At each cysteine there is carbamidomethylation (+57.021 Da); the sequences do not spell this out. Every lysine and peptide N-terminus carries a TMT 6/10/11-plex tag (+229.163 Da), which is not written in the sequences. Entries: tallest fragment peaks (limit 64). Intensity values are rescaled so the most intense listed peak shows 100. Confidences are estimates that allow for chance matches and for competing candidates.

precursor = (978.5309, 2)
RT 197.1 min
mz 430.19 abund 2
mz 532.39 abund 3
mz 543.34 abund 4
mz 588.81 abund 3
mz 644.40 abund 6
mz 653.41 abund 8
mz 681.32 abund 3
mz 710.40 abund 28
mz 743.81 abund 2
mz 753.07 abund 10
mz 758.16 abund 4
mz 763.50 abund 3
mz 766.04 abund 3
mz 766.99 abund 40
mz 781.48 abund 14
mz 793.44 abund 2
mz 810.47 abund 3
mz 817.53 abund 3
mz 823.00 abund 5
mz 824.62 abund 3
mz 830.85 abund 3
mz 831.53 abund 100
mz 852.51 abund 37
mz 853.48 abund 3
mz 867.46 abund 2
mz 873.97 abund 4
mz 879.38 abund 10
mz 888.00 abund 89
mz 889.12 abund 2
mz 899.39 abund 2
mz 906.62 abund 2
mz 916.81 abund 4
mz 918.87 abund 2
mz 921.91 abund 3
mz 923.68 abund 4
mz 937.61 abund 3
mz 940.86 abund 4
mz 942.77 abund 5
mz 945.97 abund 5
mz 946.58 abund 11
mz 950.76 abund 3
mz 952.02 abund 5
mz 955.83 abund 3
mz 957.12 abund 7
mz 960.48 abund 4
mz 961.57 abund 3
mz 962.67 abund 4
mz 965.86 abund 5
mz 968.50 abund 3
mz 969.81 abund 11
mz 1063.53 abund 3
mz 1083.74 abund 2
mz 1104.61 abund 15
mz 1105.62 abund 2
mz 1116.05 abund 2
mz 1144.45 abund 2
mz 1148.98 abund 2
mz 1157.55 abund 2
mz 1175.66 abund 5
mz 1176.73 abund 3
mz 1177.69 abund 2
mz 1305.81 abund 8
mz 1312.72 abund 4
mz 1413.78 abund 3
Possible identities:
1. SLITHAPNLENIELY [99%]
Chemical formula: C86[13C]4H143N20[15N]O27
Mass error: -4.8 ppm
Bonds covered: 12 of 14
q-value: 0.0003
Cleavage: one end was not made by the enzyme
Residues whose order the peaks leave open: S1-L2, P7-N8
Assignments:
- 430.19: b2
- 543.34: b3
- 644.40: b4
- 710.40: b11^2+
- 763.50: b5-H2O
- 766.99: b12^2+
- 781.48: b5
- 831.53: b13^2+
- 852.51: b6
- 853.48: b6 isotope
- 888.00: b14^2+
- 969.81: prec-H2O^2+
- 1063.53: b8
- 1104.61: y9
- 1105.62: y9 isotope
- 1157.55: y10-H2O
- 1175.66: y10
- 1176.73: b9
- 1177.69: b9 isotope
- 1305.81: b10
- 1312.72: y11
- 1413.78: y12

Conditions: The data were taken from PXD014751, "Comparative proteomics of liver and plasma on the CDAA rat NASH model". The specimen is from Rattus norvegicus. Sample details: strain: Han Wistar (RjHan:WI); time: 12 weeks on diet; diet: CDAA and CSAA animals mixed in one TMT plex. enzyme=trypsin. Data were collected with CID fragmentation on Orbitrap Fusion Lumos. MS2 resolution: low (0.5 m/z tolerance).